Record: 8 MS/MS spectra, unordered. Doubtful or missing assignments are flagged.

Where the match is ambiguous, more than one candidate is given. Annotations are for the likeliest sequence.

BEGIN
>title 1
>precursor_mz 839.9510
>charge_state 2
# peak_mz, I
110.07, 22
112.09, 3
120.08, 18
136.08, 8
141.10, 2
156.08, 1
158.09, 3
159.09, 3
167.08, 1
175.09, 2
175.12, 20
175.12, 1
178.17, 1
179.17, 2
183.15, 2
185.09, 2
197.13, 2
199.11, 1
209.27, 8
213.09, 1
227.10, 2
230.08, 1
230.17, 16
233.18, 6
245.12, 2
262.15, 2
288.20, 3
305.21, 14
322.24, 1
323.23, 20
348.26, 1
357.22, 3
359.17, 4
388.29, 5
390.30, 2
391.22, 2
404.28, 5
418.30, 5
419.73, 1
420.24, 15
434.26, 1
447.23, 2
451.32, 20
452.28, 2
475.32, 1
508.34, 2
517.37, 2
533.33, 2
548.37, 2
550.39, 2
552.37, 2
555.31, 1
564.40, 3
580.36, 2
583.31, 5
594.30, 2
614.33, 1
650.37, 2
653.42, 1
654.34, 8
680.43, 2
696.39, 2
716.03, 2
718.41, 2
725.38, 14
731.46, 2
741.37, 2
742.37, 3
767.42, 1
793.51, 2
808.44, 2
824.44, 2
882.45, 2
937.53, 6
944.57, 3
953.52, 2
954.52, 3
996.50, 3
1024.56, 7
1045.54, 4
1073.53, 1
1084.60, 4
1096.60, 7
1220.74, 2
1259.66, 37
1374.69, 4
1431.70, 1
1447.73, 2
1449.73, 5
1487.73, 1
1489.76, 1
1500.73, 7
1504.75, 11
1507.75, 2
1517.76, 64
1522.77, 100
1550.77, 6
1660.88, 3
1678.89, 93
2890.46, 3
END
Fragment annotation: 175.12 y1, 120.08 imm(F), 420.24 b1, 725.38 b4, 305.21 whole tag, 136.08 imm(Y), 654.34 b3, 1024.56 y9, 937.53 b6, 583.31 b2, 1084.60 b7, 359.17 y3-NH3, 742.37 y6 isotope, 112.09 imm(R-NH3), 158.09 y1-NH3, 954.52 y8 isotope, 262.15 y2, 741.37 y6, 594.30 y5, 245.12 y2-NH3, 953.52 y8, 447.23 y4, 555.31 a2
Best candidate: [TMTpro]-DYAAIVFFANSR selected as M+1 (prob. 99%)
Source protein: Acidic fibroblast growth factor intracellular-binding protein (FIBP, A0A9F2QZW3)

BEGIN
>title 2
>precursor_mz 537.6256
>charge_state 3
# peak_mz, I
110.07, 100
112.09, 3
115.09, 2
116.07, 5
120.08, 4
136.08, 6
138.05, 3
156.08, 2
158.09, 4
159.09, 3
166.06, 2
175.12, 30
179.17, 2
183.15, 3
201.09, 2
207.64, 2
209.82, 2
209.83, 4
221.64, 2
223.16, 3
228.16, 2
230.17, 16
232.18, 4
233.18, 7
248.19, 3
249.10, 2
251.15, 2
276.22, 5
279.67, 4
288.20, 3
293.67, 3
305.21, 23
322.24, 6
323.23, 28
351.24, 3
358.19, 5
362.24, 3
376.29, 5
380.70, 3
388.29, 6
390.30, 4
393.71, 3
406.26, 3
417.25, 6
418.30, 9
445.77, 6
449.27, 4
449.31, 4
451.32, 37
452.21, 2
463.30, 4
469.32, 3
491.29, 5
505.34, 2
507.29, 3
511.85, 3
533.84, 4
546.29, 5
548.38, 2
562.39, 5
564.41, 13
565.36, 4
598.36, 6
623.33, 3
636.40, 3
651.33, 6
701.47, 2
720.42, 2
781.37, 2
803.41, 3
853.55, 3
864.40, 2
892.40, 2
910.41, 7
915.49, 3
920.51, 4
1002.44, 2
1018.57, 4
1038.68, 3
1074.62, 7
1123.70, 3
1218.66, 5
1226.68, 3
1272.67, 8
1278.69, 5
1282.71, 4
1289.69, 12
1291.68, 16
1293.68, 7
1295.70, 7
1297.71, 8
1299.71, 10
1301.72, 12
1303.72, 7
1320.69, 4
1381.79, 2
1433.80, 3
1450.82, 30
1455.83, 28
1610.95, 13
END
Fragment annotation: no ion series assigned
Best candidate: no reliable match

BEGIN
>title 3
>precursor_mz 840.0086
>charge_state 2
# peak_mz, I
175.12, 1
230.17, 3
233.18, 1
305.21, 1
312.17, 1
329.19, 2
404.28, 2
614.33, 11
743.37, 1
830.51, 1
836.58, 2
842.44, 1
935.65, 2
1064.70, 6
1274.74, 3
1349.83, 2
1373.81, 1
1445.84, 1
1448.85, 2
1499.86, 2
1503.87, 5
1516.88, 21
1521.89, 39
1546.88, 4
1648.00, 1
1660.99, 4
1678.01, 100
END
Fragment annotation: 1678.01 p, 614.33 y6, 1064.70 b4, 1274.74 y9, 329.19 y3, 404.28 b1, 1349.83 b7, 935.65 b3, 836.58 b2, 175.12 y1, 842.44 y8, 830.51 p-H2O++, 743.37 y7, 305.21 whole tag, 312.17 y3-NH3
Best candidate: [TMTpro]-VK[TMTpro]VEPTSPGR selected as M+1 (prob. 99%)
Source protein: Ankyrin-3 isoform X22 (ANK3, A0A9F5N0V8)

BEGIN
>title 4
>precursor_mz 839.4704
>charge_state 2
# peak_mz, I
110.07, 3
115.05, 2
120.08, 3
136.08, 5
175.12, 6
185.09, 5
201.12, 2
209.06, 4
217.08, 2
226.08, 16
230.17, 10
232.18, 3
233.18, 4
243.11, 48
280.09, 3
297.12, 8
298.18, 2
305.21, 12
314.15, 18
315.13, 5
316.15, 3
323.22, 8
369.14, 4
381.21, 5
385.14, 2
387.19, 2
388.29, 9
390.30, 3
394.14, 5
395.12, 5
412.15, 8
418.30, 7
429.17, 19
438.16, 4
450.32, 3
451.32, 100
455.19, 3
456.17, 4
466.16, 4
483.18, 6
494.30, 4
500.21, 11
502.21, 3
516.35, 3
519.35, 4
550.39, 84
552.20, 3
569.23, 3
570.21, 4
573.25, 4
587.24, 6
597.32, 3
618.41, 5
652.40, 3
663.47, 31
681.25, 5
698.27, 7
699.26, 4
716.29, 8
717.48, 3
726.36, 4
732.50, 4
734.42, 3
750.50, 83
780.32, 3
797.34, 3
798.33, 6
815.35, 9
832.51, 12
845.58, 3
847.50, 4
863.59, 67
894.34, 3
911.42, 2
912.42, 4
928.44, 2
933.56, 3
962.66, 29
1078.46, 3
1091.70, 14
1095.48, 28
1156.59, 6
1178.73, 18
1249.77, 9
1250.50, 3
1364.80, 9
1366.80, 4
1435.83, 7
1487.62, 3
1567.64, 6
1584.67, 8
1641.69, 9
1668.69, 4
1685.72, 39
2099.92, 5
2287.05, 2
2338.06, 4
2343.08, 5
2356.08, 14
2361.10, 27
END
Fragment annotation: 451.32 y1, 550.39 y2, 750.50 y4, 863.59 y5, 243.11 b2, 663.47 y3, 962.66 y6, 429.17 b4, 314.15 b3, 1178.73 y8, 226.08 b2-NH3, 1091.70 y7, 305.21 whole tag, 500.21 b5, 1364.80 y10, 815.35 b8, 1249.77 y9, 716.29 b7, 297.12 b3-NH3, 412.15 b4-NH3, 698.27 b7-H2O, 1435.83 y11, 483.18 b5-NH3, 798.33 b8-NH3, 587.24 b6, 315.13 internal-QAD, 732.50 y4-H2O, 699.26 b7-NH3, 570.21 b6-NH3, 316.15 internal-SEV, 569.23 b6-H2O, 845.58 y5-H2O, 797.34 b8-H2O, 928.44 b9, 217.08 internal-SE, 387.19 internal-ASEV, 911.42 b9-NH3, 201.12 internal-LS
Best candidate: NQADASEVLSLVK[TMTpro] (prob. 99%)
Source protein: E1 ubiquitin-activating enzyme (UBA1, A0A9F5IFX0)

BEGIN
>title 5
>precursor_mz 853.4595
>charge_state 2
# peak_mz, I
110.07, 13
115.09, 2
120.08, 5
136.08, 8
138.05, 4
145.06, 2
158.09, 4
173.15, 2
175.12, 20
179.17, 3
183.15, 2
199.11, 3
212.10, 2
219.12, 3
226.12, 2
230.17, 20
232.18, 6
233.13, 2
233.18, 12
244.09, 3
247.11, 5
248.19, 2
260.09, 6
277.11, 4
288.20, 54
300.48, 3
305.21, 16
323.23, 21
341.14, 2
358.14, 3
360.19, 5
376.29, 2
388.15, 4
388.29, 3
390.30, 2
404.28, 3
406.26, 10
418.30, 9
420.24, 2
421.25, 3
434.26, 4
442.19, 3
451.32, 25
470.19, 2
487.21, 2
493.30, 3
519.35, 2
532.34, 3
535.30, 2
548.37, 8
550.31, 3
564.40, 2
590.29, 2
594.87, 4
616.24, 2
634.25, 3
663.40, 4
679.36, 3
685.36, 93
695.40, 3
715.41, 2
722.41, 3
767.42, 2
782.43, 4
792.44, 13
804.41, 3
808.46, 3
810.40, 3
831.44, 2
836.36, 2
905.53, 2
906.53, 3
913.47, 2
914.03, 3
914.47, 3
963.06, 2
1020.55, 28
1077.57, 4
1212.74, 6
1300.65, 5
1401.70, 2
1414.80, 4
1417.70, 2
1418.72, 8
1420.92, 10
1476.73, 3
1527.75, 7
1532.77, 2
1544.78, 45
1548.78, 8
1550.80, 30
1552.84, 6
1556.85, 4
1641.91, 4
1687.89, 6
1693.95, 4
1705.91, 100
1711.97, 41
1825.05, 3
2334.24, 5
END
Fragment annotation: 685.36 y6, 288.20 y2, 1020.55 b7, 175.12 y1, 305.21 whole tag, 792.44 b5, 406.26 b1, 1077.57 b8, 663.40 b4, 158.09 y1-NH3, 906.53 b6 isotope, 550.31 b3, 914.47 y8 isotope, 493.30 b2, 913.47 y8, 341.14 internal-PQD, 1417.70 b11, 905.53 b6
Best candidate: [TMTpro]-TSGLELDGPQDLR selected as M+1 (prob. 99%)
Source protein: Tenascin-X (TNXB, A0A9F5JBY9)

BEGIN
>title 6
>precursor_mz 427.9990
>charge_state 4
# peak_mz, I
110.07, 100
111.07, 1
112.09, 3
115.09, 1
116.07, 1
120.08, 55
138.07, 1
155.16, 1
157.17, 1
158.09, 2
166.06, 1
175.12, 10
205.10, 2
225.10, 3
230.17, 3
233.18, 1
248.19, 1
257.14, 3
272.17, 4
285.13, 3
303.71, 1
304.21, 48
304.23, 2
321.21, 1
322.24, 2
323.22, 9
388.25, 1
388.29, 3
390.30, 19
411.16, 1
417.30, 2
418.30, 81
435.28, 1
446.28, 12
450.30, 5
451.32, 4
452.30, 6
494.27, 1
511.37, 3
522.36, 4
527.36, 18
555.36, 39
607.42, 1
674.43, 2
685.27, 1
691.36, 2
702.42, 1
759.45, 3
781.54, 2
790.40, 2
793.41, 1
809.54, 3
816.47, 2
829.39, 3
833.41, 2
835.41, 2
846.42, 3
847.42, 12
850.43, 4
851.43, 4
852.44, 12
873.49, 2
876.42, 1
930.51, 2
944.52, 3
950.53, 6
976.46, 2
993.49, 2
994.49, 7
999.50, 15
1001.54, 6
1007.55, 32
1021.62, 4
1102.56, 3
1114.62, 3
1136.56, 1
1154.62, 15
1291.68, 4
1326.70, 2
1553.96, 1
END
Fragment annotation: 110.07 imm(H), 418.30 b1, 120.08 imm(F), 304.21 y2++, 555.36 b2, 1007.55 y8, 390.30 a1, 527.36 a2, 1154.62 y9, 175.12 y1, 950.53 y7, 1291.68 y10, 285.13 internal-HF, 759.45 b4, 257.14 internal-HF-CO, 112.09 imm(R-NH3), 1102.56 b9, 816.47 b5, 205.10 internal-FG, 674.43 a3, 158.09 y1-NH3, 873.49 b6, 930.51 b7, 702.42 b3, 494.27 b8++, 607.42 y2
Best candidate: [TMTpro]-LHFGGGGGDK[TMTpro]R (prob. 99%)
Source protein: Iron-sulfur cluster assembly factor IBA57, mitochondrial (IBA57, A0A9F2WLZ3)

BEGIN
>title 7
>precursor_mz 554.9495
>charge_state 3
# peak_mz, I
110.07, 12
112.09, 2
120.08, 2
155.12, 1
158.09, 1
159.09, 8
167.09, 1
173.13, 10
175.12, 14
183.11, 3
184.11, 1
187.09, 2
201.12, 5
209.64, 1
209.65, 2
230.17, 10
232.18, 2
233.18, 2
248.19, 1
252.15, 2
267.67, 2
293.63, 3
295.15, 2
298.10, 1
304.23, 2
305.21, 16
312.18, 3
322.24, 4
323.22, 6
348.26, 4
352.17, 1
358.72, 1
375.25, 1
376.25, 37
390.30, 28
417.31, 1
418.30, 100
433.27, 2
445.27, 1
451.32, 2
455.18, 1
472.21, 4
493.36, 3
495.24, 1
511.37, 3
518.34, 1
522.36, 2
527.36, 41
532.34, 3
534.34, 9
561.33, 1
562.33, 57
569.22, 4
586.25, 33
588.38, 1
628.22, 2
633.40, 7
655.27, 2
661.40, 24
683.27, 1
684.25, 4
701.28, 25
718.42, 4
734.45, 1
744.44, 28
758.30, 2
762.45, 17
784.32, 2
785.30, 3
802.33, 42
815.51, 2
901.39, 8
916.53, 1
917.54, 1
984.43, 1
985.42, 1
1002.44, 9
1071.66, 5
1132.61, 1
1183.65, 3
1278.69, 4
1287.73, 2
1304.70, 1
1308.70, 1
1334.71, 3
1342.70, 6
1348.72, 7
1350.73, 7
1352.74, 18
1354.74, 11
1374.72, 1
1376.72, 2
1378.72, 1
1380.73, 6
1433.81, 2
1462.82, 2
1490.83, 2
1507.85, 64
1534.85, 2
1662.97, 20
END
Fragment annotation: 562.33 b2, 802.33 y6, 376.25 b1, 586.25 y4, 744.44 b4-H2O, 701.28 y5, 661.40 b3, 762.45 b4, 305.21 whole tag, 175.12 y1, 110.07 imm(H), 173.13 internal-VT-CO, 1002.44 y8, 534.34 a2, 901.39 y7, 159.09 imm(W), 633.40 a3, 201.12 internal-VT, 348.26 a1, 472.21 y3, 684.25 y5-NH3, 569.22 y4-NH3, 312.18 y2, 785.30 y6-NH3, 183.11 internal-VT-H2O, 293.63 y4++, 295.15 y2-NH3, 784.32 y6-H2O, 112.09 imm(R-NH3), 455.18 y3-NH3, 298.10 internal-C[Carbamidomethyl]H, 158.09 y1-NH3, 984.43 y8-H2O, 734.45 a4, 985.42 y8-NH3
Best candidate: [TMTpro]-AWVTVTN[Deamidated]NC[Carbamidomethyl]HR (prob. 99%)
Source protein: Titin (TTN, A0A9F5I8Y1)

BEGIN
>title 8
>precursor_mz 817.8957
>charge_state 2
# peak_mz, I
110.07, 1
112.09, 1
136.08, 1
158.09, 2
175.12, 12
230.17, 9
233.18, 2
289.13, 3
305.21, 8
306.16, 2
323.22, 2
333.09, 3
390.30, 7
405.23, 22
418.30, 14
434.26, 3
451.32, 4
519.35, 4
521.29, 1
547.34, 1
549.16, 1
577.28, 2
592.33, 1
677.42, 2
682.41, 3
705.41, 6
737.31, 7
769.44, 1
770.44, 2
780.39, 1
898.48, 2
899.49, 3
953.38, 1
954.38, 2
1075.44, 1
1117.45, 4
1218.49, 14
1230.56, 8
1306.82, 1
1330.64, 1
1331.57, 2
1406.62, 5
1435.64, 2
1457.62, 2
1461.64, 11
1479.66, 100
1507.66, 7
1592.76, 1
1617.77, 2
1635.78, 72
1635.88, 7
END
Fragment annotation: 405.23 y3, 418.30 b1, 175.12 y1, 1230.56 b8, 305.21 whole tag, 390.30 a1, 737.31 y6, 519.35 b2, 289.13 y2-NH3, 682.41 b3, 333.09 internal-C[Carbamidomethyl]GD, 898.48 b5, 306.16 y2, 158.09 y1-NH3, 577.28 y5, 953.38 y8, 136.08 imm(Y), 769.44 b4, 112.09 imm(R-NH3)
Best candidate: [TMTpro]-ITYSQ[Deamidated]C[Carbamidomethyl]GDVMR (prob. 99%)
Source protein: Calglandulin (MYL4, A0A9F2NPL7)

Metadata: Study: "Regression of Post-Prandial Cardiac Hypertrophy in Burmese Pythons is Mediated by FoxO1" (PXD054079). In terms of species, the sample is from Python bivittatus. The digesting enzyme was trypsin. The mass spectrometer was Q Exactive HF-X. Peaks come from MaxQuant's processed lists, in which most multiply charged fragments are given as 1+.